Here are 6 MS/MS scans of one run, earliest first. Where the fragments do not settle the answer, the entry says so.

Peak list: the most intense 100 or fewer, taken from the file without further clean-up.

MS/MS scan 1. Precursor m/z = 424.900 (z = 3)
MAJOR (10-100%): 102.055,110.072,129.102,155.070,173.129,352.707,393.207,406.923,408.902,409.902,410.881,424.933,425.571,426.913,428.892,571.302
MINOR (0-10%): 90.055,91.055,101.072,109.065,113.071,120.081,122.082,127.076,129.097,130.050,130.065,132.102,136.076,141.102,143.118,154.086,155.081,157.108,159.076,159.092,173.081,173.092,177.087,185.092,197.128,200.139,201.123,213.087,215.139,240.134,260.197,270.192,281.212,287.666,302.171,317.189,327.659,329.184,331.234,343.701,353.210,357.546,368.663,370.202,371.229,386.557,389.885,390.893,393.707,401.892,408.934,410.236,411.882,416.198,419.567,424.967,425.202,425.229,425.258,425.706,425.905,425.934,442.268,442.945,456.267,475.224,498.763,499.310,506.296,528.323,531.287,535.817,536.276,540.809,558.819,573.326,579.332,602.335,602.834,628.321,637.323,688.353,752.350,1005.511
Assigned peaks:
* 571.30 = b5
* 102.06 = Imm-E
* 132.10 = y1
* 371.23 = b3
* 331.23 = y3
* 240.13 = b2-H2O
* 260.20 = y2
* 101.07 = Imm-Q
* 442.27 = b4
Suggested sequence: KEIAENQEAKL (very likely, 90%)
Mods: none
Formula: C54H93N15O20
Bonds covered: 6 of 10

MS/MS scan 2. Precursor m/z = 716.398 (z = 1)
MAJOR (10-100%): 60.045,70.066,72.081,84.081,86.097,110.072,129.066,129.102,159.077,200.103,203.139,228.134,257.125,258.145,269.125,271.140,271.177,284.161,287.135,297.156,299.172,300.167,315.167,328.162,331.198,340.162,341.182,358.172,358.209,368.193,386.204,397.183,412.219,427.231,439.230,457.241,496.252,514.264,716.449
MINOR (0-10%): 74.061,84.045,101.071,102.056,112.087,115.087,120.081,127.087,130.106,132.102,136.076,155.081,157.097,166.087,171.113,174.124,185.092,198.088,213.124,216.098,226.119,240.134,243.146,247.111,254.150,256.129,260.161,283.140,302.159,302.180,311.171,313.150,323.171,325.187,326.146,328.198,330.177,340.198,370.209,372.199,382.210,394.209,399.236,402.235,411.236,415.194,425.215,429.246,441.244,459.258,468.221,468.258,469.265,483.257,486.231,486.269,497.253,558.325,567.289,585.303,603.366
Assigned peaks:
* 368.19 = b4-H2O
* 72.08 = Imm-V
* 86.10 = Imm-L/I
* 328.16 = internal QAGA
* 386.20 = b4
* 200.10 = internal AGA
* 439.23 = b5-H2O
* 496.25 = b6-H2O
* 299.17 = internal AVQ
* 358.21 = a4
* 257.13 = internal QAG
* 457.24 = b5
* 159.08 = b2
* 514.26 = b6
* 258.15 = b3
* 203.14 = y2
* 60.05 = a1
* 331.20 = y4
* 429.25 = a5
* 101.07 = Imm-Q
* 567.29 = b7-H2O
* 260.16 = y3
* 486.27 = a6
* 132.10 = y1
* 84.05 = Imm-Q-NH3
* 459.26 = y5
* 558.33 = y6
* 585.30 = b7
* 370.21 = internal AVQA
* 497.25 = b6-H2O M+1
Suggested sequence: SAVQAGAL (likely, 75%); else DAKAAGAL (long shot, 15%)

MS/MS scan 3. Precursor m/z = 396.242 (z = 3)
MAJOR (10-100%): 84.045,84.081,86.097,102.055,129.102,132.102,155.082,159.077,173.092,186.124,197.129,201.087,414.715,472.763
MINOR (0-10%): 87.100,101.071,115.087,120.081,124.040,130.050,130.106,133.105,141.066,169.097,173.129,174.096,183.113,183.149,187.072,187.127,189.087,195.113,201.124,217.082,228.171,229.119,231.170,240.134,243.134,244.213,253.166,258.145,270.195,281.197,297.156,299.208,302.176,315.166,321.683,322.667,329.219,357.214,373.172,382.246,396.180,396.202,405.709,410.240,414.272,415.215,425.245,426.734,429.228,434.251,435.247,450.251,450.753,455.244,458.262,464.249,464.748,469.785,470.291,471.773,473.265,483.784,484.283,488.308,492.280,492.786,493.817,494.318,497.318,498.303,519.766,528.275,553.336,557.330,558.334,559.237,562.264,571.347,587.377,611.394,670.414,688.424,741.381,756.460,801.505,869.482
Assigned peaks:
* 86.10 = Imm-L/I
* 132.10 = y1
* 173.09 = a2
* 84.08 = Imm-K-NH3
* 102.06 = Imm-E
* 84.05 = Imm-E-H2O
* 201.09 = b2
* 357.21 = internal VKE
* 488.31 = y4
* 87.10 = Imm-L/I M+1
* 688.42 = y6
* 670.41 = y6-H2O
* 458.26 = internal TVKE
* 297.16 = internal EGK-H2O
* 299.21 = internal GKI
* 493.82 = y9++
* 231.17 = y2
* 315.17 = internal EGK
* 801.51 = y7
* 174.10 = a2 M+1
* 329.22 = internal TVK
* 133.11 = y1 M+1
* 494.32 = y9++ M+1
* 587.38 = y5
Suggested sequence: AEGKITVKEVL (near certain, 99%)
Mods: none
Formula: C53H95N13O17
Bonds covered: 7 of 10

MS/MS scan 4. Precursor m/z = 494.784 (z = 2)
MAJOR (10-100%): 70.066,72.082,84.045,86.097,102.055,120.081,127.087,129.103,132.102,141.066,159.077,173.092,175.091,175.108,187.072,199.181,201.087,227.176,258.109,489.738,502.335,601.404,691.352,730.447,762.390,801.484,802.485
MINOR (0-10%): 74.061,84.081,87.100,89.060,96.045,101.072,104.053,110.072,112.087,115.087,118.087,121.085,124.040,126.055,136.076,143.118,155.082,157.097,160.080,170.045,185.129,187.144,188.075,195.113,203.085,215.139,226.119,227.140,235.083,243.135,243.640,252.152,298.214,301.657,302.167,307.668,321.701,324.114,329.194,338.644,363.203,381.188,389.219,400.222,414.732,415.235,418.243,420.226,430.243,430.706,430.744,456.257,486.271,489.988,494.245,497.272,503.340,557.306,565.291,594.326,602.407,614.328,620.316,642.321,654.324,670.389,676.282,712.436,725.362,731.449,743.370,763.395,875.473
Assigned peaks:
* 86.10 = Imm-L/I
* 199.18 = a2
* 762.39 = y9
* 72.08 = Imm-V
* 227.18 = b2
* 691.35 = y8
* 614.33 = b7
* 118.09 = y1
* 763.40 = y9 M+1
* 875.47 = y10
* 298.21 = b3
* 557.31 = b6
* 87.10 = Imm-L/I M+1
* 74.06 = Imm-T
* 486.27 = b5
* 104.05 = Imm-M
Suggested sequence: LLAGMAGGVTV (likely, 75%)
Probably mixed in: AMPPPPPQGV [z=2] - y2 175.11, b2 203.09, y4 400.22, b5 494.25, y5 497.27, y6 594.33

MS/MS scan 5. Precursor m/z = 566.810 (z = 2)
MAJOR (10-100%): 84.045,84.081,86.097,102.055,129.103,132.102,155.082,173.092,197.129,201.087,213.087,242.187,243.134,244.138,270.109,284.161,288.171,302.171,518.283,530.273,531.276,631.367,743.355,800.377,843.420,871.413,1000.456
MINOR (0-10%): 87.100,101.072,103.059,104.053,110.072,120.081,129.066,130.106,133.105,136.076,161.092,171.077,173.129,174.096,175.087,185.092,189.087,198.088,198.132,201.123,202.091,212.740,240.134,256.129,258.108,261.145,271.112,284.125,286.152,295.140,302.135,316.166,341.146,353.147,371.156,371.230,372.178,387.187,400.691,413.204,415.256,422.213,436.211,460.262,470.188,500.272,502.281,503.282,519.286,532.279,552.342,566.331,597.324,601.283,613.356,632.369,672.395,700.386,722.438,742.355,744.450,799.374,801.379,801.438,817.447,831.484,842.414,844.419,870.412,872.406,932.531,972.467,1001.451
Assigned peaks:
* 86.10 = Imm-L/I
* 132.10 = y1
* 201.09 = b2
* 173.09 = a2
* 243.13 = y2-H2O
* 102.06 = Imm-E
* 84.08 = Imm-K-NH3
* 84.05 = Imm-E-H2O
* 518.28 = y4
* 631.37 = y5
* 244.14 = y2-H2O M+1
* 302.17 = internal TSL
* 242.19 = internal LK
* 284.16 = internal TSL-H2O
* 189.09 = internal TS
* 932.53 = y8
* 133.11 = y1 M+1
* 302.14 = b3
* 744.45 = y6
* 173.13 = internal SL-CO
* 261.15 = y2
* 831.48 = y7
* 201.12 = internal SL
* 87.10 = Imm-L/I M+1
* 371.23 = internal LKE
* 171.08 = internal TS-H2O
* 161.09 = internal TS-CO
* 371.16 = b4-H2O
* 415.26 = internal TSLL
* 284.13 = b3-H2O
* 103.06 = Imm-E M+1
* 174.10 = a2 M+1
* 387.19 = internal KEE
* 500.27 = y4-H2O
* 202.09 = b2 M+1
* 613.36 = y5-H2O
* 372.18 = y3-H2O
* 519.29 = y4 M+1
* 632.37 = y5 M+1
* 597.32 = b6-H2O
Suggested sequence: AETSLLKEEL (near certain, 99%)
Mods: none
Formula: C49H85N11O19
Bonds covered: 7 of 9
Probably mixed in: REPFPDGAEL [z=2] - b2 286.15, b4 530.27, y6 601.28, b6 742.36, b7 799.37, b8 870.41

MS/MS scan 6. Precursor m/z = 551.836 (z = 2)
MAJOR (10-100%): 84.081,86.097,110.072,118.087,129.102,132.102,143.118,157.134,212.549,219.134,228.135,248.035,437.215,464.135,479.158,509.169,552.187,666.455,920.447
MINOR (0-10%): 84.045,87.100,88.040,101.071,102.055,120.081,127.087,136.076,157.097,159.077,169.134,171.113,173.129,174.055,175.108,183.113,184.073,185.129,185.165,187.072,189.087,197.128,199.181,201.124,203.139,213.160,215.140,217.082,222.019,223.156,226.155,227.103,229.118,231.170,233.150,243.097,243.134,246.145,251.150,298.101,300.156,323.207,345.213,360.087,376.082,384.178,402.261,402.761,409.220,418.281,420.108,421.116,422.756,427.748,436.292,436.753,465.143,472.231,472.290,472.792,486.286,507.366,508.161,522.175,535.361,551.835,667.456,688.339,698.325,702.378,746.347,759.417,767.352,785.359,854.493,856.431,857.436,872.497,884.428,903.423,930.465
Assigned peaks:
* 86.10 = Imm-L/I
* 110.07 = Imm-H
* 132.10 = y1
* 666.46 = y6
* 84.08 = Imm-K-NH3
* 437.22 = b4
* 84.05 = Imm-E-H2O
* 323.21 = internal PPK
* 231.17 = y2
* 409.22 = a4
* 102.06 = Imm-E
* 187.07 = b2
* 759.42 = b7
* 667.46 = y6 M+1
* 535.36 = internal PPKLV
* 87.10 = Imm-L/I M+1
* 213.16 = y2-H2O
* 159.08 = a2
* 427.75 = b8-H2O++
* 436.75 = b8++
* 486.29 = b9++
* 402.26 = y7++
* 551.84 = parent++
* 854.49 = b8-H2O
* 300.16 = b3
* 436.29 = internal PPKL
* 872.50 = b8
* 402.76 = y7++ M+1
Suggested sequence: GEIHPPKLVL (near certain, 98%)
Mods: none
Formula: C52H87N13O13
Bonds covered: 6 of 9

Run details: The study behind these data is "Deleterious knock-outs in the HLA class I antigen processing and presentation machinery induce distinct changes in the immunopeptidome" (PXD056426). Taxon: Homo sapiens. Conditions of this sample: strain: HAP1; material: cultured cells; extract: HLA class I immunopeptides (W6/32 immunoprecipitation). The experiment did not involve protease digestion of the sample. Fragmentation: HCD; instrument: Q Exactive HF.